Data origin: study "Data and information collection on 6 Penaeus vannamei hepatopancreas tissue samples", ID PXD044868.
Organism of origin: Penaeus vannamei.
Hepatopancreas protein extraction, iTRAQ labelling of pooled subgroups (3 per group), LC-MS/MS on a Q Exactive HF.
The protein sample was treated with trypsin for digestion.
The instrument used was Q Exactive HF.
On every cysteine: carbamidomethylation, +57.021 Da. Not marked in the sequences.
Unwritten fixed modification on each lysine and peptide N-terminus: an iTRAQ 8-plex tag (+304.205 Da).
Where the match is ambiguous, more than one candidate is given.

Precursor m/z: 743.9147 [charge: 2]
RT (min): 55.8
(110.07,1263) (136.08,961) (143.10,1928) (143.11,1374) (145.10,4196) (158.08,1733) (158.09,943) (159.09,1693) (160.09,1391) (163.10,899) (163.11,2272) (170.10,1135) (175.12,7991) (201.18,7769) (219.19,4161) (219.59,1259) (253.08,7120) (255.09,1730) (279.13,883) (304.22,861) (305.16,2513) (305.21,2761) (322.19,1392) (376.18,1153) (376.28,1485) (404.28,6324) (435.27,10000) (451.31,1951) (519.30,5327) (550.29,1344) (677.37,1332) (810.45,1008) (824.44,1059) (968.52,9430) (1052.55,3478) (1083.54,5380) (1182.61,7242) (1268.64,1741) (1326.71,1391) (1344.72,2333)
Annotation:
175.12	y(1) +R
322.19	y(2) +F
435.27	y(3) +I
550.29	y(4) +D
810.45	y(6) +FL
968.52	y(8) +GT
1083.54	y(9) +D
404.28	b(1) +V
519.30	b(2) +D
677.37	b(4) +GT
824.44	b(5) +F
1052.55	b(7) +LD
158.09	y(1)-NH3
305.16	y(2)-NH3
376.28	a(1)
376.18	int. FLD
Leading candidate: VDGTFLDIFR
Estimated probability: 0.99
Formula: C62[13C]7H107N16[15N]O19 | Theoretical neutral mass: 1485.8134 Da | Cleavages seen: 8 of 9 | Protein: Putative host cell factor 1-like (C7M84_001038, A0A423TUW0) | Location: 67-76 | Protein's organism: Penaeus vannamei | Measured neutral mass: 1485.815 Da | Order taken from the database: G3-T4